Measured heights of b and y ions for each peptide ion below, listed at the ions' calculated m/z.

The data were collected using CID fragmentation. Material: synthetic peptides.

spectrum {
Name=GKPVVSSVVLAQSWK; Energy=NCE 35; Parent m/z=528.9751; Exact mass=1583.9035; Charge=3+
Ion m/z           RelativeIntensity ion
167.100           6                 y(2)^2
186.124           244               b(2)
241.160           3                 b(5)^2
274.645           19                y(4)^2
283.176           5                 b(3)
310.164           83                y(5)^2
328.192           35                b(7)^2
333.192           215               y(2)
366.706           328               y(6)^2
377.727           191               b(8)^2
382.245           46                b(4)
416.240           378               y(7)^2
420.224           309               y(3)
427.261           505               b(9)^2
481.313           111               b(5)
483.803           381               b(10)^2
509.290           86                y(9)^2
519.321           763               b(11)^2
548.283           477               y(4)
568.345           54                b(6)
583.351           365               b(12)^2
602.340           136               y(11)^2
619.320           1000              y(5)
626.867           584               b(13)^2
651.874           19                y(12)^2
655.377           63                b(7)
700.401           164               y(13)^2
719.906           498               b(14)^2
732.404           723               y(6)
754.446           258               b(8)
764.448           29                y(14)^2
831.472           363               y(7)
853.514           277               b(9)
930.541           13                y(8)
966.598           41                b(10)
1017.573          2                 y(9)
1037.635          10                b(11)
1104.605          1                 y(10)
1165.694          3                 b(12)
1252.726          1                 b(13)
}

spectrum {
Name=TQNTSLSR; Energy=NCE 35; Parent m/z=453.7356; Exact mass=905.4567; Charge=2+
Ion m/z           RelativeIntensity ion
175.119           53                y(1)
230.114           389               b(2)
262.151           57                y(2)
282.161           6                 y(5)^2
339.182           22                y(6)^2
344.156           169               b(3)
375.235           78                y(3)
403.212           70                y(7)^2
445.204           958               b(4)
462.267           114               y(4)
532.236           22                b(5)
563.315           150               y(5)
645.320           20                b(6)
677.358           1000              y(6)
732.352           19                b(7)
805.416           4                 y(7)
}

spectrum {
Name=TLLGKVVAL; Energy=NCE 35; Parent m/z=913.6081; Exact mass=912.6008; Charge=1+
Ion m/z           RelativeIntensity ion
302.207           1                 y(3)
328.223           17                b(3)
385.245           27                b(4)
401.276           4                 y(4)
513.340           143               b(5)
529.371           16                y(5)
586.392           69                y(6)
612.408           518               b(6)
699.476           46                y(7)
711.476           896               b(7)
782.513           1000              b(8)
812.560           3                 y(8)
}

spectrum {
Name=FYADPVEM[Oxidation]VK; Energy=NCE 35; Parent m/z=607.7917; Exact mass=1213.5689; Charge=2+
Ion m/z           RelativeIntensity ion
246.181           5                 y(2)
311.139           373               b(2)
311.167           373               y(5)^2
359.694           35                y(6)^2
382.176           176               b(3)
393.217           32                y(3)
417.207           5                 y(7)^2
452.726           16                y(8)^2
497.203           483               b(4)
522.259           40                y(4)
534.258           62                y(9)^2
594.256           11                b(5)
621.328           20                y(5)
693.324           31                b(6)
718.380           786               y(6)
822.367           25                b(7)
833.407           397               y(7)
904.444           1000              y(8)
969.402           15                b(8)
1067.508          18                y(9)
1068.471          84                b(9)
}

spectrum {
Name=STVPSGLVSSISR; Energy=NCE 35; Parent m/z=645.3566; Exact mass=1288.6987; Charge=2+
Ion m/z           RelativeIntensity ion
189.087           3                 b(2)
262.151           17                y(2)
288.155           28                b(3)
324.687           10                y(6)^2
375.235           21                y(3)
381.229           2                 y(7)^2
385.208           9                 b(4)
453.256           5                 y(9)^2
462.267           38                y(4)
472.240           8                 b(5)
501.783           1000              y(10)^2
529.262           14                b(6)
549.299           91                y(5)
551.317           218               y(11)^2
648.367           9                 y(6)
741.414           31                b(8)
761.452           30                y(7)
818.473           66                y(8)
828.446           31                b(9)
905.505           30                y(9)
915.478           10                b(10)
1002.558          659               y(10)
1028.562          17                b(11)
1101.626          19                y(11)
1115.594          11                b(12)
1202.674          1                 y(12)
}

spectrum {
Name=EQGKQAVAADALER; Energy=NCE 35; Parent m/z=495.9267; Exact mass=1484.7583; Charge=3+
Ion m/z           RelativeIntensity ion
152.584           1                 y(2)^2
175.119           2                 y(1)
244.645           11                y(4)^2
321.664           11                b(6)^2
337.677           2                 y(6)^2
373.196           5                 y(7)^2
406.717           1                 b(8)^2
417.246           494               y(3)
458.248           14                y(9)^2
488.283           334               y(4)
499.749           56                b(10)^2
522.278           19                y(10)^2
571.283           22                b(5)
586.325           23                y(11)^2
591.809           32                b(12)^2
603.310           1000              y(5)
614.836           181               y(12)^2
642.321           65                b(6)
656.331           71                b(13)^2
674.347           657               y(6)
678.865           16                y(13)^2
741.389           84                b(7)
745.384           806               y(7)
812.426           31                b(8)
844.452           31                y(8)
883.463           6                 b(9)
915.489           2                 y(9)
998.490           1                 b(10)
1043.548          1                 y(10)
1069.527          1                 b(11)
1171.643          1                 y(11)
1182.611          1                 b(12)
}

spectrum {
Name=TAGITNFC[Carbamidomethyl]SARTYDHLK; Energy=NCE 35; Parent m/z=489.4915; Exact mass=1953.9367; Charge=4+
Ion m/z           RelativeIntensity ion
147.113           4                 y(1)
171.432           19                y(4)^3
173.092           100               b(2)
199.132           9                 y(3)^2
230.114           28                b(3)
260.197           7                 y(2)
311.503           4                 y(7)^3
335.182           1                 y(8)^3
338.177           3                 y(5)^2
343.198           63                b(4)
364.193           17                y(9)^3
388.701           15                y(6)^2
397.256           19                y(3)
417.536           116               y(10)^3
444.245           23                b(5)
466.559           257               y(11)^3
466.751           257               y(7)^2
502.270           56                y(8)^2
504.574           36                y(12)^3
512.283           10                y(4)
538.256           319               y(13)^3
545.786           447               y(9)^2
558.288           112               b(6)
575.951           50                y(14)^3
594.958           1000              y(15)^3
603.618           12                b(16)^3
618.637           73                y(16)^3
625.801           596               y(10)^2
640.806           27                b(12)^2
675.346           4                 y(5)
699.335           222               y(11)^2
705.357           34                b(7)
722.338           12                b(13)^2
756.357           71                y(12)^2
776.394           7                 y(6)
806.880           188               y(13)^2
848.381           4                 b(15)^2
863.422           2                 y(14)^2
865.387           3                 b(8)
}

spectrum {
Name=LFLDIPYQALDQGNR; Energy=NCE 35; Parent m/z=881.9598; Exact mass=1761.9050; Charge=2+
Ion m/z           RelativeIntensity ion
261.160           11                b(2)
289.162           2                 y(2)
346.183           14                y(3)
374.244           16                b(3)
387.199           1                 y(7)^2
451.228           1                 y(8)^2
474.242           45                y(4)
489.271           140               b(4)
581.286           43                y(10)^2
589.269           72                y(5)
602.355           200               b(5)
637.828           29                y(11)^2
695.341           6                 y(12)^2
699.408           7                 b(6)
702.353           39                y(6)
751.884           51                y(13)^2
773.390           73                y(7)
825.418           6                 y(14)^2
862.471           18                b(7)
901.449           33                y(8)
990.529           31                b(8)
1061.567          32                b(9)
1064.512          25                y(9)
1161.565          1000              y(10)
1174.651          45                b(10)
1274.649          55                y(11)
1289.678          32                b(11)
1389.676          50                y(12)
1417.736          20                b(12)
1474.758          5                 b(13)
1502.760          14                y(13)
1588.801          8                 b(14)
}

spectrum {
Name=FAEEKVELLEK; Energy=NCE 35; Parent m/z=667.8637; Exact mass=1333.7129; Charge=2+
Ion m/z           RelativeIntensity ion
219.113           197               b(2)
276.155           209               y(2)
303.150           28                b(5)^2
316.187           10                y(5)^2
348.155           170               b(3)
352.684           41                b(6)^2
389.239           232               y(3)
417.206           16                b(7)^2
429.768           35                y(7)^2
473.748           54                b(8)^2
477.198           581               b(4)
494.290           235               y(8)^2
502.324           520               y(4)
530.290           74                b(9)^2
558.811           378               y(9)^2
594.330           940               y(10)^2
594.811           940               b(10)^2
605.293           206               b(5)
631.366           757               y(5)
704.361           304               b(6)
730.435           1000              y(6)
833.404           367               b(7)
858.529           772               y(7)
946.488           314               b(8)
987.572           715               y(8)
1059.572          562               b(9)
1116.615          468               y(9)
1187.652          79                y(10)
1188.615          456               b(10)
}

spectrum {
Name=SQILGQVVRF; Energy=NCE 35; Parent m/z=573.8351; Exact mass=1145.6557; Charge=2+
Ion m/z           RelativeIntensity ion
166.086           22                y(1)
216.098           295               b(2)
322.187           306               y(2)
329.182           371               b(3)
353.206           6                 y(6)^2
421.256           179               y(3)
442.266           304               b(4)
466.290           55                y(8)^2
491.296           1000              b(9)^2
499.287           70                b(5)
520.324           120               y(4)
530.319           34                y(9)^2
627.346           55                b(6)
648.383           92                y(5)
705.404           689               y(6)
726.414           112               b(7)
818.488           489               y(7)
825.483           195               b(8)
931.572           336               y(8)
981.584           60                b(9)
1059.631          1                 y(9)
}